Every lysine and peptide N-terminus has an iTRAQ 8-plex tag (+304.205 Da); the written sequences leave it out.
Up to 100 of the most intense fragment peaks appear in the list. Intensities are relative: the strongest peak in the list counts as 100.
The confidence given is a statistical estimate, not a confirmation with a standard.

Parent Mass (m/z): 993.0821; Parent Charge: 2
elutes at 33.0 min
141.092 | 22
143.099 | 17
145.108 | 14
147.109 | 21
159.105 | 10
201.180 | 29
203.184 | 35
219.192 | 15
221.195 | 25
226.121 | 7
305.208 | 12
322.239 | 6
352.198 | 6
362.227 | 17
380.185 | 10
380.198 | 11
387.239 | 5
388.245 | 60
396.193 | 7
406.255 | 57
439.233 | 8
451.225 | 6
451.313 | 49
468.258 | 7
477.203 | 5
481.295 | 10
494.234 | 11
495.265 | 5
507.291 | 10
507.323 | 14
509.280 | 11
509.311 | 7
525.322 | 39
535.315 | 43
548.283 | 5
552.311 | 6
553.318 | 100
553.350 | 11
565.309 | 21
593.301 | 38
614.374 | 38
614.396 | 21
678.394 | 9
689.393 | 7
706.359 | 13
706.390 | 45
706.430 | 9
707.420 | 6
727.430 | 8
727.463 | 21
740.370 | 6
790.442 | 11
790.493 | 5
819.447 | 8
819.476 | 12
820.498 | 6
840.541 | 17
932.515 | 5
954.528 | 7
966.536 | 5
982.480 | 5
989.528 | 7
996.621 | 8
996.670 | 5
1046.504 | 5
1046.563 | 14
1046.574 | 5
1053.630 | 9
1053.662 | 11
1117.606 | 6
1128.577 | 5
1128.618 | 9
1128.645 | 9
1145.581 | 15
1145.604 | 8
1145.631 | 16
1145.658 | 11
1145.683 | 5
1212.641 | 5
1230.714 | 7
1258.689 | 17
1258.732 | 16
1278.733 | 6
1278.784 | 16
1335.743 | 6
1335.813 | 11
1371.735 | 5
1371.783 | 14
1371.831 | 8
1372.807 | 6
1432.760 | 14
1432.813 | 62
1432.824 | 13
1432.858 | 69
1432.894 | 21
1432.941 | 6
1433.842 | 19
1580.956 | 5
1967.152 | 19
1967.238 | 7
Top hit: TFPGPQGGVIIYK
Estimated confidence: secure, 99%
Mods: only the fixed ones
Calculated monoisotopic mass: 1984.1607 Da
Intensity explained: 43%
Backbone bonds with an ion: 11 of 12
Protein: Serine hydroxymethyltransferase (glyA, A0A097QVG6)
Stretches of unproven order: P5-Q6
Peak labels: {"b(2)": 553.318, "y(11)": 1432.858, "b(1)": 406.255, "y(1)": 451.313, "b(2)-18": 535.315, "a(2)": 525.322, "y(2)": 614.374, "y(3)": 727.463, "y(11) 13C": 1433.842, "b(10)": 1258.689, "y(4)": 840.541, "b(9)": 1145.631, "y(9)": 1278.784, "b(8)": 1046.563, "b(11)": 1371.783, "whole tag": 305.208, "y(7)": 1053.662, "internal-PGPQGG": 494.234, "y(12)^2": 790.442, "y(10)": 1335.813, "internal-PGPQ": 380.185, "b(9)-17": 1128.618, "y(6)": 996.621, "internal-PQGGV": 439.233, "a(10)": 1230.714, "b(7)": 989.528, "b(4)-18": 689.393, "internal-PQGGVI": 552.311, "b(4)": 707.420, "b(11) 13C": 1372.807, "b(6)": 932.515}

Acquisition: Species sampled: Thermococcus eurythermalis. Recorded for this sample: strain: A501; material: cells; medium: Thermococcales rich medium; time: mid-exponential phase; mixed conditions: pH 4, pH 7 (control), pH 9; genome: CP008887-CP008888. Proteins were proteolysed with trypsin. Instrument | TripleTOF 5600.